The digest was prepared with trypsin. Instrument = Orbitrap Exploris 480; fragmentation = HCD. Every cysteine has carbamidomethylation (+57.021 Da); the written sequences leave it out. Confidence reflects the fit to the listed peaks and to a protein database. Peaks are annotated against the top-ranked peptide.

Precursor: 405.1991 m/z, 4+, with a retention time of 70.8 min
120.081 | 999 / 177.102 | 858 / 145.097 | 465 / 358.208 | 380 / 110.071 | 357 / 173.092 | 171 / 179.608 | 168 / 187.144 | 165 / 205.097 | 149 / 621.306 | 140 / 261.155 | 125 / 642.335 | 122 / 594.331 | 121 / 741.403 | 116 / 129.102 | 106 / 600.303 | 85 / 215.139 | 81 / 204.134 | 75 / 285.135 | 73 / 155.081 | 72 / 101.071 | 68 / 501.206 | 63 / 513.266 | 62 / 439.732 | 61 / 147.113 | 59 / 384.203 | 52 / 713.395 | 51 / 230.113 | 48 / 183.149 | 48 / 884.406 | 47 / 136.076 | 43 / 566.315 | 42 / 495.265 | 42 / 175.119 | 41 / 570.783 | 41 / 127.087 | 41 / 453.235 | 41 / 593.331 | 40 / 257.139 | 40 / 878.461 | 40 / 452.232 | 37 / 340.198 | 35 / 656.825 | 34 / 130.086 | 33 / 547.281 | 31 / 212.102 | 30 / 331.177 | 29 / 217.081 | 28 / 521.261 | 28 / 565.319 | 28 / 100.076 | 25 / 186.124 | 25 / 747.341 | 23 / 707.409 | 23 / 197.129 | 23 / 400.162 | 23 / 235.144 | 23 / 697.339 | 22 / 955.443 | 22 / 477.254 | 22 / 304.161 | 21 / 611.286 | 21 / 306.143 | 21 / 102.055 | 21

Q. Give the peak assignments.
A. 110.07 (immonium H), 120.08 (immonium F), 127.09 (int PG-CO), 129.10 (y1-H2O), 130.09 (y1-NH3), 145.10 (int TA-CO), 147.11 (y1), 155.08 (int PG), 173.09 (int TA), 177.10 (a2), 179.61 (y4^2+), 186.12 (y2-H2O), 204.13 (y2), 205.10 (b2), 212.10 (int PGG), 217.08 (int TD), 257.14 (int FH-CO), 261.16 (y3), 285.14 (int FH), 306.14 (b3), 340.20 (y4-H2O), 358.21 (y4), 384.20 (int FHV), 400.16 (int DFH), 439.73 (y8^2+), 495.27 (y5), 501.21 (int TDFH), 513.27 (y9^2+), 521.26 (int HVFH), 570.78 (y10^2+), 621.31 (y11^2+), 642.34 (y6), 656.83 (y12^2+), 741.40 (y7), 878.46 (y8)

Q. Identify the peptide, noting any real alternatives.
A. GFTATDFHVFHPGGK
Certainty: confident
Could also be: none

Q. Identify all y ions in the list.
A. y1, y2, y3, y4, y5, y6, y7, y8, y9, y10, y11 and y12.